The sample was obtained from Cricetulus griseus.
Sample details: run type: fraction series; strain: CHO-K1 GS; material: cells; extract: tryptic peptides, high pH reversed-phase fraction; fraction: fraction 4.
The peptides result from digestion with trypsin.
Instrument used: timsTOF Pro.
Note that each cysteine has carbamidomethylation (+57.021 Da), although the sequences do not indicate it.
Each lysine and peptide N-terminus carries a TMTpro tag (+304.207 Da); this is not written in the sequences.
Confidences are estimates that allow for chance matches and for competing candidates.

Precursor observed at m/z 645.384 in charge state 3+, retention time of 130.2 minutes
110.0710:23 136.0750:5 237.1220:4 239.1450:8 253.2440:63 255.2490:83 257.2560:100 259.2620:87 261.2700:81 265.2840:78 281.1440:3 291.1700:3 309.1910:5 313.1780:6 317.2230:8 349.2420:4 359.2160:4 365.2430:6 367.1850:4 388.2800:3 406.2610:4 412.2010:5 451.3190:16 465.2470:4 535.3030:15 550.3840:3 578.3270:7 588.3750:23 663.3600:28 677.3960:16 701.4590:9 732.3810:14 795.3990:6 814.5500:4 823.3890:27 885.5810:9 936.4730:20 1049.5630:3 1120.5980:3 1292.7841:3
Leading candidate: TEQCLLALLHK, probability 99%
Intensity explained: 24%
Cleavages seen: 10 of 10
Stretches of unproven order: none
Ion assignments:
110.0710,immonium H
406.2610,b1
451.3190,y1
535.3030,b2
588.3750,y2
663.3600,b3
701.4590,y3
795.3990,a4
814.5500,y4
823.3890,b4
885.5810,y5
936.4730,b5
1049.5630,b6
1120.5980,b7